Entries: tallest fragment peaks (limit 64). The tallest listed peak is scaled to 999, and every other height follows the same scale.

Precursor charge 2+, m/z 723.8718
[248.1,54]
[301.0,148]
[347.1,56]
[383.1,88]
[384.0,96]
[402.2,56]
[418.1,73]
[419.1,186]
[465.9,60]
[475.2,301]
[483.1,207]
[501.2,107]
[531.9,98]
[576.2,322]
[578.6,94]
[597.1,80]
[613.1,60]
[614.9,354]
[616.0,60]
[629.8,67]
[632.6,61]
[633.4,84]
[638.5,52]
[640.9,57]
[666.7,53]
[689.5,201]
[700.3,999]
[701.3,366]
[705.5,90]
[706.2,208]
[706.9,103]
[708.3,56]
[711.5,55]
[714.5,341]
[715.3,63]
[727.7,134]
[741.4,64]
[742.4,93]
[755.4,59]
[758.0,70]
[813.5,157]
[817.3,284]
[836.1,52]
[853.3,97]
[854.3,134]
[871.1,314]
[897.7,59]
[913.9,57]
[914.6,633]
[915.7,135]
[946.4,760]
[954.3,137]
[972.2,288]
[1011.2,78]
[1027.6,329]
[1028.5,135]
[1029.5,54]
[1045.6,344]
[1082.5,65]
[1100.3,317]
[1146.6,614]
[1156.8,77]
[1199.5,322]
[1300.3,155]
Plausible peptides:
  NGETVEQITGAVTK	confident
Chemical formula: C60H103N17O24
Error: -4.9 ppm
Bonds covered: 13 of 13
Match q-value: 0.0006
Taxon: Desulfovibrio falkowii
Residues whose order the peaks leave open: none
Fragment assignments:
[248.1,54] y2
[301.0,148] b3
[347.1,56] y3
[383.1,88] unknown
[384.0,96] b4-H2O
[402.2,56] b4
[418.1,73] y4
[419.1,186] unknown
[465.9,60] unknown
[475.2,301] y5
[483.1,207] b5-H2O
[501.2,107] b5
[531.9,98] unknown
[576.2,322] y6
[578.6,94] unknown
[597.1,80] unknown
[613.1,60] b6-NH3
[614.9,354] unknown
[616.0,60] unknown
[629.8,67] unknown
[632.6,61] unknown
[633.4,84] unknown
[638.5,52] y12^2
[640.9,57] unknown
[666.7,53] y13^2
[689.5,201] y7
[700.3,999] unknown
[701.3,366] unknown
[705.5,90] unknown
[706.2,208] unknown
[706.9,103] unknown
[708.3,56] unknown
[711.5,55] unknown
[714.5,341] precursor-H2O^2
[715.3,63] unknown
[727.7,134] unknown
[741.4,64] unknown
[742.4,93] unknown
[755.4,59] unknown
[758.0,70] b7
[813.5,157] unknown
[817.3,284] y8
[836.1,52] unknown
[853.3,97] b8-H2O
[854.3,134] b8-NH3
[871.1,314] b8
[897.7,59] unknown
[913.9,57] unknown
[914.6,633] unknown
[915.7,135] unknown
[946.4,760] y9
[954.3,137] b9-H2O
[972.2,288] b9
[1011.2,78] unknown
[1027.6,329] unknown
[1028.5,135] unknown
[1029.5,54] unknown
[1045.6,344] y10
[1082.5,65] b11-H2O
[1100.3,317] b11
[1146.6,614] y11
[1156.8,77] unknown
[1199.5,322] b12
[1300.3,155] b13

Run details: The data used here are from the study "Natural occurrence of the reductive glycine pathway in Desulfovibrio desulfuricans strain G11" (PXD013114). The sample was obtained from Desulfovibrio falkowii. Enzyme used for proteolysis: trypsin. The peptide ions were fragmented by CID; the mass spectrometer was LTQ Orbitrap. Expect fragment mass errors of up to 0.5 m/z.